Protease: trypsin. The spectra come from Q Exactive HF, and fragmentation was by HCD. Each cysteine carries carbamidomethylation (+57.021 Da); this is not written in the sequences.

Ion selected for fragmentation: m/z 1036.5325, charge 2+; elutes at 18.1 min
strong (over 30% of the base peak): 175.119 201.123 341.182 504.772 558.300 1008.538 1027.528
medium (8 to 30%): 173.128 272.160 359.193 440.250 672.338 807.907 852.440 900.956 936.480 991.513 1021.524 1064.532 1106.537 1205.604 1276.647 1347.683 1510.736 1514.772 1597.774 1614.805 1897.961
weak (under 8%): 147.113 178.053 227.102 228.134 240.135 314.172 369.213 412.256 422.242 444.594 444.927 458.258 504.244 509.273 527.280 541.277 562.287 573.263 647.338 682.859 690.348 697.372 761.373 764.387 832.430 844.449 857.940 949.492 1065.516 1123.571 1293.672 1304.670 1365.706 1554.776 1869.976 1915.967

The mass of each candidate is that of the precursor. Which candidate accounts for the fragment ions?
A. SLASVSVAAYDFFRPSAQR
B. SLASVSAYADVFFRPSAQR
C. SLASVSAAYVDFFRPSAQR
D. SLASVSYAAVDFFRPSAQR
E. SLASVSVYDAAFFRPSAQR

SLASVSYAAVDFFRPSAQR, candidate D. Ion types: b and y; matched: 18 for A, 18 for B, 18 for C, 21 for D and 16 for E.

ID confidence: high
Matched peaks: 175.119: y1, 558.300: y5, 1008.538: y8, 1123.571: y9, 562.287: y9++, 1293.672: y11, 647.338: y11++, 682.859: y12++, 764.387: y13++, 1614.805: y14, 807.907: y14++, 900.956: y16++, 936.480: y17++, 201.123: b2, 272.160: b3, 359.193: b4, 458.258: b5, 949.492: b10, 1064.532: b11, 1514.772: b14, 1897.961: b18, 541.277: y5-NH3, 697.372: y6-NH3, 844.449: y7-NH3, 991.513: y8-NH3, 1106.537: y9-NH3, 1205.604: y10-NH3, 1276.647: y11-NH3, 1347.683: y12-NH3, 1510.736: y13-NH3, 1597.774: y14-NH3, 341.182: b4-H2O, 440.250: b5-H2O, 527.280: b6-H2O, 690.348: b7-H2O, 832.430: b9-H2O, 173.128: a2, 1027.528: precursor-H2O++